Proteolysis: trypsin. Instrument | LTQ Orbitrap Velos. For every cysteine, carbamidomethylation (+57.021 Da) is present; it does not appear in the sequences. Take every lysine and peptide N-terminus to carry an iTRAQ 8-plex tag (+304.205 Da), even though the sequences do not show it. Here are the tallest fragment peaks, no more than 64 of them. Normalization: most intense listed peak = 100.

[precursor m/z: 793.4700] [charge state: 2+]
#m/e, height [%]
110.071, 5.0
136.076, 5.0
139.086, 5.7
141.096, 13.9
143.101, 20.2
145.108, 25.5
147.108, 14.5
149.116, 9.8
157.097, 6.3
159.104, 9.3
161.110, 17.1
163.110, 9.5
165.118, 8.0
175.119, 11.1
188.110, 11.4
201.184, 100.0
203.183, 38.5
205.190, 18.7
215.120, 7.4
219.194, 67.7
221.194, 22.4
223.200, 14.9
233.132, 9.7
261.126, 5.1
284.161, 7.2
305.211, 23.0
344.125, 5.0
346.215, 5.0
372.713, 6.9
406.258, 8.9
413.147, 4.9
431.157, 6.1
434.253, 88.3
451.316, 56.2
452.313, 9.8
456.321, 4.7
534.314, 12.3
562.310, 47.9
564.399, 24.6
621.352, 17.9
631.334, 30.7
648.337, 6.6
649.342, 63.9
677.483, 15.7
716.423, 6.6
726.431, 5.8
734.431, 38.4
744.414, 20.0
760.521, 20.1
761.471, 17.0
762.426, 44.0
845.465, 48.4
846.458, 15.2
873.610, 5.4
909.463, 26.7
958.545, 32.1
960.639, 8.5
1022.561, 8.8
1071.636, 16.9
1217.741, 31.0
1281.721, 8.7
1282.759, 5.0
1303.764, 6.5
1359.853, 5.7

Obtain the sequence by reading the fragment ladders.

With m/z 793.4700 and charge 2+, the precursor has a neutral mass of 1584.925 Da.

We read the y series from the C-terminus, starting from water plus a proton (19.018):
y1 451.316: +432.298 = K(+304.21)
y2 564.399: +113.083 = L/I
y3 677.483: +113.084 = L/I
From the last y ion to the intact peptide (MH+): 908.45 = an unread stretch

In the b series, reading runs from the N-terminus and begins at a proton (1.007):
b1 434.253: +433.246 = E with the terminal +304.21
b2 562.310: +128.057 = Q
b3 649.342: +87.032 = S
b4 762.426: +113.084 = L/I
b5 909.463: +147.037 = M(+15.99)
From: last b ion; to: whole peptide (MH+ - H2O); difference: 658.46 = an unread stretch

The peptide matched here is EQSIM[Oxidation]LLK; its mass is calculated as 1584.937 Da. Telling L from I takes more than these masses.

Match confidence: 0.99
Peaks accounted for: {"cleaved tag": 305.211, "a1": 406.258, "b1": 434.253, "y1": 451.316, "a2": 534.314, "b2": 562.310, "y2": 564.399, "a3": 621.352, "b3-18": 631.334, "b3": 649.342, "y3": 677.483, "a4": 734.431, "b4-18": 744.414, "y4-64": 760.521, "precursor-64^2": 761.471, "b4": 762.426, "b5-64": 845.465, "b5": 909.463, "b6-64": 958.545, "y6-64": 960.639, "b7-64": 1071.636}